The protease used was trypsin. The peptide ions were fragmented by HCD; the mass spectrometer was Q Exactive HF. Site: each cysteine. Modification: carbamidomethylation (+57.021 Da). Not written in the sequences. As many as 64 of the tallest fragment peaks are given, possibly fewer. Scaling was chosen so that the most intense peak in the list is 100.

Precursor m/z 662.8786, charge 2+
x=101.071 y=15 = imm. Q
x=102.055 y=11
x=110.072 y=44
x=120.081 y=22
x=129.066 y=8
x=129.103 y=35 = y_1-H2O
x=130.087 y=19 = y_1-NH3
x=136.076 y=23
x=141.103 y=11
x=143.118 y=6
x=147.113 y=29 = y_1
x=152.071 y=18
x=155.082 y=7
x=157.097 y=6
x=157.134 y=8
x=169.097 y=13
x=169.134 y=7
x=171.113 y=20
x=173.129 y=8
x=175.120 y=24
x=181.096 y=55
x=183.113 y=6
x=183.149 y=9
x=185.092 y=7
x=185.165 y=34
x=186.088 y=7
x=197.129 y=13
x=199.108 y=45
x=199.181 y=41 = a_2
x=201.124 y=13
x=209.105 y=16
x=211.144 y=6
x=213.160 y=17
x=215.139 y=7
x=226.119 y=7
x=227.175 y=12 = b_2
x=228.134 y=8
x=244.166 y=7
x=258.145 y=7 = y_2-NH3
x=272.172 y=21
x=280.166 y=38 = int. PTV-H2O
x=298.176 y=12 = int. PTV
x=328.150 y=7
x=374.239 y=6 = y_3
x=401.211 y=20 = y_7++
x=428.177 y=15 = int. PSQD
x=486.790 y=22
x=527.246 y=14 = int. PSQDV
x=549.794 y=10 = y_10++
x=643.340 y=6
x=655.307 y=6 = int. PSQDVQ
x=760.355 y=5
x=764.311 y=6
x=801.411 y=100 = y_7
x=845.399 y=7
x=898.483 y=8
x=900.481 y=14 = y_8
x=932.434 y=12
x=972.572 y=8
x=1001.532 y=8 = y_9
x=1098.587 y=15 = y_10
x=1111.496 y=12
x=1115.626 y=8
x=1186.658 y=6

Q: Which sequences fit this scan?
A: IIPTVPSQDVQK [99%]